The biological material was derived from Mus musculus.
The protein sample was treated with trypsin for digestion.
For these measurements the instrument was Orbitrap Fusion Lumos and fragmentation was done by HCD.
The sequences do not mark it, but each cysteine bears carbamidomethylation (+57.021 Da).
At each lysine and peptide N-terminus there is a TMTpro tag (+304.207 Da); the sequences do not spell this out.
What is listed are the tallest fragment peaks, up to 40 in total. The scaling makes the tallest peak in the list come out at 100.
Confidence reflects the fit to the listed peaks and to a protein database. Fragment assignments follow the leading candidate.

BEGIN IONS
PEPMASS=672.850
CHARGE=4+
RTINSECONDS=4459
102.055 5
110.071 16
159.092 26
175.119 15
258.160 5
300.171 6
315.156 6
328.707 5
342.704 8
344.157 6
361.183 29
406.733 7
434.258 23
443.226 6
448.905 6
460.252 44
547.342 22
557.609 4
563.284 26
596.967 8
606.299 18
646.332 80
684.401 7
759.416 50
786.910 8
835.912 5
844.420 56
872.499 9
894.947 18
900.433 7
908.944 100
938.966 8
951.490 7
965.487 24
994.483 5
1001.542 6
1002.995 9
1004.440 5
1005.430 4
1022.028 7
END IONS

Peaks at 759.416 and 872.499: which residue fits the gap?
A residue mass of 113.084, that of leucine or isoleucine (L/I), matches the observed gap of 113.083.

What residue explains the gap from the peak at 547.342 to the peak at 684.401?
The spacing of 137.059 matches histidine (H), whose residue mass is 137.059.

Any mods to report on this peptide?
Nope.

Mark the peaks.
* 102.06 = Imm-E
* 110.07 = Imm-H
* 159.09 = Imm-W
* 175.12 = y1
* 300.17 = LW internal
* 315.16 = y5-NH3^2
* 342.70 = b3^2
* 344.16 = y3-NH3
* 361.18 = y3
* 406.73 = b4^2
* 434.26 = b1
* 443.23 = y4-NH3
* 448.91 = b8^3
* 460.25 = y4
* 547.34 = b2
* 563.28 = b11^3
* 606.30 = b12^3
* 646.33 = y5
* 684.40 = b3
* 759.42 = y6
* 786.91 = b10^2
* 835.91 = b11-NH3^2
* 844.42 = b11^2
* 872.50 = y7
* 900.43 = b12-NH3^2
* 908.94 = b12^2
* 938.97 = y15^2
* 965.49 = b13^2
* 994.48 = y16-NH3^2
* 1001.54 = y8
* 1003.00 = y16^2
* 1022.03 = b14^2

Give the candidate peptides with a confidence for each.
EIHQFNRDVEDEILWVGER (firm, 99%)